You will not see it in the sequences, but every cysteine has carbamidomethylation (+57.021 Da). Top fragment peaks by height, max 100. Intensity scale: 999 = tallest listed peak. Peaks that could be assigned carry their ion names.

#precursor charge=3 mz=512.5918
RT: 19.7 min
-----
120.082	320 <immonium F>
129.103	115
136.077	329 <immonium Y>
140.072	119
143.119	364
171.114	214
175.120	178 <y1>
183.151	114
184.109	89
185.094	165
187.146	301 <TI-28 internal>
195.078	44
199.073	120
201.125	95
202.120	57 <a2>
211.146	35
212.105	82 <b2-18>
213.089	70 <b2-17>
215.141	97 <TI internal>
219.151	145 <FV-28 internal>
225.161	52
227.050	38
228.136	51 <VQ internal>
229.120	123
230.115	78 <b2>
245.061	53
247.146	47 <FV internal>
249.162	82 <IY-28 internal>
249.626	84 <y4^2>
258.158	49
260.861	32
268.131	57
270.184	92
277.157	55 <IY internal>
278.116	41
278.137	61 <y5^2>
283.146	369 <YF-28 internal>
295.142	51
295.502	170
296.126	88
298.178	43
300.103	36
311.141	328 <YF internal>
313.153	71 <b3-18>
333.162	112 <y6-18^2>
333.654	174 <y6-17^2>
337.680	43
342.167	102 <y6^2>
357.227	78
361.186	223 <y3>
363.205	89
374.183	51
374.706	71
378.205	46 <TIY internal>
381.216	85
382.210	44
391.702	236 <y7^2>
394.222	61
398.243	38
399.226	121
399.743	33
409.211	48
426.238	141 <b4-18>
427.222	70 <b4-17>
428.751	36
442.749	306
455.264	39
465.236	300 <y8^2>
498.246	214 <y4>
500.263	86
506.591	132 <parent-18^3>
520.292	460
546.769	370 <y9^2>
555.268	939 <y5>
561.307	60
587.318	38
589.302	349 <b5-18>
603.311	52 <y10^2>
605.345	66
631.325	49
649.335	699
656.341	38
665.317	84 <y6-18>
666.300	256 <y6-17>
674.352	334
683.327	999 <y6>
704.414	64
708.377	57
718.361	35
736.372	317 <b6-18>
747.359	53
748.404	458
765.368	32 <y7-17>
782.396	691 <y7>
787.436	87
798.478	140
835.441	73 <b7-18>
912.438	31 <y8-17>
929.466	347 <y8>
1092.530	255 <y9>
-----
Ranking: {"QTTIYFVQGHGER": "99%"}
Mods: none
Chemical formula: C68H102N20O21
Calculated mass: 1534.7528 Da
Mass error: +0.5 ppm
Share of listed intensity explained: 60%

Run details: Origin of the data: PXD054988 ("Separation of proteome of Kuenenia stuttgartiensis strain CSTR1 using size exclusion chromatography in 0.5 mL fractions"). This one is from Candidatus Kuenenia stuttgartensis. Experimental condition: run type: fraction series; strain: CSTR1; material: cell extract; extract: size exclusion fraction F4 (0.5 mL); fraction: F4. The protein sample was treated with trypsin for digestion. Acquired on Orbitrap Fusion with HCD.